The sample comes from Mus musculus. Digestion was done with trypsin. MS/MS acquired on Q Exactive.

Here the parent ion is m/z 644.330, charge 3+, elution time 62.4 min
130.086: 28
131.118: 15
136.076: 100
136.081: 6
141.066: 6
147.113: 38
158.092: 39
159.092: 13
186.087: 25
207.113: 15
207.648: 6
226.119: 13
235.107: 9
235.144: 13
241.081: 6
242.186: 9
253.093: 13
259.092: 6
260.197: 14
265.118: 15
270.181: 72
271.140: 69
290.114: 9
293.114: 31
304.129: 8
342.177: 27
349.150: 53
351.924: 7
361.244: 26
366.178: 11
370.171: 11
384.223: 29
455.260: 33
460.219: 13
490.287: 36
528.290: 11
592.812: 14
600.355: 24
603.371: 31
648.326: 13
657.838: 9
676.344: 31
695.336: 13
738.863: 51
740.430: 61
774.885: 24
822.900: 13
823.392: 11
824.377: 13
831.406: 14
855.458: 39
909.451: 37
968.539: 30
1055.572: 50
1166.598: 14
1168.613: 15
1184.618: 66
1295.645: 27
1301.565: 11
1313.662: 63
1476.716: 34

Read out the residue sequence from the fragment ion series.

For the precursor at m/z 644.330 in charge state 3+, the neutral mass is 1929.968 Da.

In the y series, reading runs from the C-terminus and begins at water plus a proton (19.018):
y1 147.113: +128.095 = K
y2 260.197: +113.084 = L/I
y3 361.244: +101.047 = T
y4 490.287: +129.043 = E
y5 603.371: +113.084 = L/I
y6 740.430: +137.059 = H
y7 855.458: +115.028 = D
y8 968.539: +113.081 = L/I
y9 1055.572: +87.033 = S
y10 1184.618: +129.046 = E
y11 1313.662: +129.044 = E
y12 1476.716: +163.054 = Y
Last y ion to MH+: 454.26 = a gap that this step does not resolve

b series, N-terminal residue first, counted from a proton (1.007):
b2 270.181: +269.174 = a gap, perhaps L/I + R
b3 384.223: +114.042 = N
b4 455.260: +71.037 = A

Combined: [269.174]NAYEESLDHLETLK. These steps give only the mass of each gap. Read L as L or I.

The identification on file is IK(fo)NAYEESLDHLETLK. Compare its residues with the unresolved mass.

- IK(fo): calculated 269.174, observed 269.174
Peptide mass: 1929.968 Da (calculated).

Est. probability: 90%
Fragment annotation:
130.086,y1-NH3
136.076,immonium Y
147.113,y1
158.092,internal NA-CO
186.087,internal NA
207.113,internal AY-CO
235.107,internal AY
241.081,internal EE-H2O
242.186,a2
253.093,internal DH
259.092,internal EE
260.197,y2
265.118,internal YE-CO
270.181,b2
271.140,internal K(fo)N
293.114,internal YE
342.177,internal K(fo)NA
349.150,internal NAY
361.244,y3
366.178,internal LDH
384.223,b3
455.260,b4
490.287,y4
528.290,y9^2
592.812,y10^2
603.371,y5
648.326,y11-H2O^2
738.863,y12^2
740.430,y6
831.406,y14^2
855.458,y7
909.451,y15^2
968.539,y8
1055.572,y9
1166.598,y10-H2O
1184.618,y10
1295.645,y11-H2O
1313.662,y11
1476.716,y12